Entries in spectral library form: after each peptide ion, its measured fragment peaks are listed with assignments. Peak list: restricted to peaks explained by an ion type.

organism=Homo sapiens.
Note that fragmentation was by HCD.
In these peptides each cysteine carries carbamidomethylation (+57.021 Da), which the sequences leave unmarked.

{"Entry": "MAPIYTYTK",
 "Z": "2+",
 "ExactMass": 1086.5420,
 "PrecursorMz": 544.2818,
 "masses": [129.103, 130.086, 136.076, 147.113, 175.091, 183.150, 203.086, 211.145, 230.151, 237.124, 247.108, 248.162, 265.119, 300.137, 374.209, 393.216, 411.226, 434.235, 443.241, 475.257, 494.264, 512.275, 529.232, 657.327, 675.338, 739.371, 788.421, 867.458, 885.475, 956.513],
 "heights": [8, 5, 14, 9, 35, 66, 12, 27, 4, 3, 3, 12, 5, 3, 7, 2, 13, 3, 70, 8, 2, 17, 4, 8, 100, 2, 38, 2, 45, 7],
 "ion": ["y1-H2O", "y1-NH3", "imm(Y)", "y1", "a2", "int PI-CO", "b2", "int PI", "y2-H2O", "int YT-CO", "int YT-H2O", "y2", "int YT", "b3", "int PIY", "y3-H2O", "y3", "y7-H2O++", "y7++", "int PIYT", "y4-H2O", "y4", "int YTYT", "y5-H2O", "y5", "int PIYTYT", "y6", "y7-H2O", "y7", "y8"]}
How sure: 99%

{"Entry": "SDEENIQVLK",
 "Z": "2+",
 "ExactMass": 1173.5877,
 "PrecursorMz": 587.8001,
 "masses": [129.102, 130.086, 147.113, 175.071, 185.056, 200.139, 203.066, 217.082, 228.134, 231.096, 241.082, 242.149, 242.186, 245.076, 259.092, 260.197, 314.098, 332.108, 341.218, 355.125, 356.191, 359.265, 373.134, 455.259, 469.313, 470.298, 487.323, 558.167, 600.407, 671.253, 714.451, 825.485, 826.469, 843.493, 954.517, 972.538],
 "heights": [60, 45, 80, 63, 20, 17, 100, 10, 22, 6, 35, 17, 16, 19, 17, 60, 17, 20, 22, 39, 22, 59, 7, 17, 31, 44, 73, 11, 32, 6, 67, 12, 11, 40, 13, 36],
 "ion": ["y1-H2O", "y1-NH3", "y1", "a2", "b2-H2O", "int NI-CO", "b2", "int DE-CO", "int NI", "int EE-CO", "int EE-H2O", "int IQ", "y2-H2O", "int DE", "int EE", "y2", "b3-H2O", "b3", "int IQV", "int EEN-H2O", "int NIQ", "y3", "int EEN", "int NIQV", "y4-H2O", "y4-NH3", "y4", "b5-NH3", "y5", "b6-NH3", "y6", "y7-H2O", "y7-NH3", "y7", "y8-H2O", "y8"]}
How sure: 99%

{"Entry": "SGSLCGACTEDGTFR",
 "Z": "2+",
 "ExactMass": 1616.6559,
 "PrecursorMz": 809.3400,
 "masses": [133.043, 145.061, 158.092, 175.119, 204.099, 214.082, 218.059, 232.093, 274.121, 289.097, 305.161, 317.182, 322.186, 327.165, 345.177, 423.232, 480.256, 487.196, 505.211, 595.285, 615.258, 633.271, 637.251, 724.320, 825.371, 967.384, 968.371, 985.402, 1056.443, 1095.460, 1096.445, 1113.462, 1255.481, 1256.458, 1273.494],
 "heights": [17, 11, 2, 14, 3, 26, 8, 54, 4, 16, 3, 12, 7, 22, 14, 2, 61, 3, 2, 17, 3, 2, 11, 14, 27, 3, 4, 56, 30, 3, 3, 100, 2, 4, 66],
 "ion": ["imm(C(cam))", "b2", "y1-NH3", "y1", "a3", "b3-H2O", "int CG", "b3", "int LC", "int CGA", "y2-NH3", "a4", "y2", "b4-H2O", "b4", "y3", "y4", "b5-H2O", "b5", "y5", "b7-H2O", "b7", "y11++", "y6", "y7", "y8-H2O", "y8-NH3", "y8", "y9", "y10-H2O", "y10-NH3", "y10", "y11-H2O", "y11-NH3", "y11"]}
How sure: 90%

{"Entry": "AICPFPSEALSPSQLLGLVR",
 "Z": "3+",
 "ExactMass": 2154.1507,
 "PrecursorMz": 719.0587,
 "masses": [157.097, 157.133, 167.081, 175.119, 183.112, 185.092, 185.128, 201.123, 217.133, 245.127, 274.186, 295.140, 313.148, 314.134, 345.158, 385.169, 387.268, 405.156, 426.232, 444.290, 491.805, 498.252, 535.322, 557.377, 558.256, 585.288, 589.280, 629.292, 670.458, 774.933, 781.486, 783.951, 798.524, 885.544, 902.403, 906.003, 955.423, 965.582, 973.445, 982.602, 1069.633, 1086.527, 1173.552, 1182.714, 1566.878],
 "heights": [8, 18, 4, 14, 4, 9, 10, 3, 7, 4, 5, 8, 12, 3, 29, 14, 3, 12, 3, 32, 35, 8, 9, 40, 7, 9, 7, 3, 24, 4, 2, 4, 19, 24, 18, 3, 3, 4, 22, 100, 45, 4, 3, 12, 4],
 "ion": ["int PS-CO", "a2", "int PS-H2O", "y1", "int LS-H2O", "int PS", "b2", "int LS", "int PF-CO", "int PF", "y2", "int PSQ-H2O", "int PSQ", "int PSE", "b3", "int PSEA", "y3", "int CPF", "int PSQL", "y4", "y9++", "int PSEAL", "y10++", "y5", "int PFPSE", "int PSEALS", "b5", "int PFPSEA", "y6", "y15-H2O++", "y7-NH3", "y15++", "y7", "y8", "b8", "y17++", "b9-H2O", "y9-NH3", "b9", "y9", "y10", "b10", "b11", "y11", "y15"]}
How sure: 99%

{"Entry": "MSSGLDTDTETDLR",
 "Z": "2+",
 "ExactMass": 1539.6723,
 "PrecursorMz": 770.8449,
 "masses": [175.119, 191.085, 199.070, 201.069, 214.082, 217.081, 219.079, 229.117, 232.092, 240.134, 258.145, 288.101, 288.202, 345.123, 345.175, 363.133, 373.172, 403.227, 448.221, 476.216, 504.274, 591.244, 609.285, 633.321, 652.802, 734.366, 849.392, 932.424, 950.437, 1047.463, 1048.448, 1065.467, 1178.549, 1235.568, 1304.595, 1322.604, 1409.634],
 "heights": [15, 17, 4, 6, 6, 12, 18, 3, 8, 3, 10, 16, 59, 9, 11, 11, 12, 6, 15, 7, 14, 3, 3, 12, 10, 34, 33, 4, 50, 13, 7, 100, 14, 25, 3, 22, 7],
 "ion": ["y1", "a2", "int DT-H2O", "b2-H2O", "int SSG-H2O", "int DT", "b2", "int LD", "int SSG", "int SGL-H2O", "int SGL", "b3-H2O", "y2", "b4-H2O", "int SSGL", "b4", "int SGLD", "y3", "a5", "b5", "y4", "b6", "y11-H2O++", "y5", "y12-H2O++", "y6", "y7", "y8-H2O", "y8", "y9-H2O", "y9-NH3", "y9", "y10", "y11", "y12-H2O", "y12", "y13"]}
How sure: 99%